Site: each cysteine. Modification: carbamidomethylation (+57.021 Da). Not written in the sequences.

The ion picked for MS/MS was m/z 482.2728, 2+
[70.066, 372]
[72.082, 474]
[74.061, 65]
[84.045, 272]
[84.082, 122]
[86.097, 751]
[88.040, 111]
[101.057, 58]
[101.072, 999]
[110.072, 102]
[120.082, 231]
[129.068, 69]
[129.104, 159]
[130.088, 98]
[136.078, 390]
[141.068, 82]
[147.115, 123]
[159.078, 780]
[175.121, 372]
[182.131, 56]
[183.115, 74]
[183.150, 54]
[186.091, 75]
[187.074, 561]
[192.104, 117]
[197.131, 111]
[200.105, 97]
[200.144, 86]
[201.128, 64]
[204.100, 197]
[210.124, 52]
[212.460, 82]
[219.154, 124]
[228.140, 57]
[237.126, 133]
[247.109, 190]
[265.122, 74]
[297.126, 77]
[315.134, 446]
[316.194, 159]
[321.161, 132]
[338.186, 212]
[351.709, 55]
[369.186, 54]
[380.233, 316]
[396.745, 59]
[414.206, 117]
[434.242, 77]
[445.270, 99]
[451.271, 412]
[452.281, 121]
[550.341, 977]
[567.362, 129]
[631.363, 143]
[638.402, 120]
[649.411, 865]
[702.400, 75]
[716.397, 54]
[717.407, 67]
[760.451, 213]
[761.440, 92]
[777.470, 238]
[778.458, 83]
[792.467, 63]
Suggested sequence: DAQVVLYR
Reliability: near certain, 99%
Alternatives: -
Mods: none
Elemental formula: C43H70N12O13
Share of listed intensity explained: 65%
Backbone bonds with an ion: 6 of 7
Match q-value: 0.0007
Taxon: Homo sapiens
Measured neutral mass: 962.531 Da
Cleavage: one end was not made by the enzyme
Labelled peaks:
[70.066, 372] ?
[72.082, 474] immonium V
[74.061, 65] ?
[84.045, 272] immonium Q-NH3
[84.082, 122] ?
[86.097, 751] immonium L/I
[88.040, 111] a1
[101.057, 58] ?
[101.072, 999] immonium Q
[110.072, 102] ?
[120.082, 231] ?
[129.068, 69] ?
[129.104, 159] ?
[130.088, 98] ?
[136.078, 390] immonium Y
[141.068, 82] ?
[147.115, 123] ?
[159.078, 780] a2
[175.121, 372] y1
[182.131, 56] ?
[183.115, 74] ?
[183.150, 54] ?
[186.091, 75] ?
[187.074, 561] b2
[192.104, 117] ?
[197.131, 111] ?
[200.105, 97] int. AQ
[200.144, 86] ?
[201.128, 64] ?
[204.100, 197] ?
[210.124, 52] ?
[212.460, 82] ?
[219.154, 124] ?
[228.140, 57] ?
[237.126, 133] ?
[247.109, 190] ?
[265.122, 74] ?
[297.126, 77] b3-H2O
[315.134, 446] b3
[316.194, 159] ?
[321.161, 132] y2-NH3
[338.186, 212] y2
[351.709, 55] ?
[369.186, 54] ?
[380.233, 316] ?
[396.745, 59] ?
[414.206, 117] b4
[434.242, 77] y3-NH3
[445.270, 99] ?
[451.271, 412] y3
[452.281, 121] ?
[550.341, 977] y4
[567.362, 129] ?
[631.363, 143] ?
[638.402, 120] ?
[649.411, 865] y5
[702.400, 75] ?
[716.397, 54] ?
[717.407, 67] ?
[760.451, 213] y6-NH3
[761.440, 92] ?
[777.470, 238] y6
[778.458, 83] ?
[792.467, 63] ?

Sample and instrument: The biological material was derived from Homo sapiens. Conditions of this sample: strain: HK-2; material: cells. Digestion protease: trypsin. Fragmentation: HCD; instrument: Q Exactive.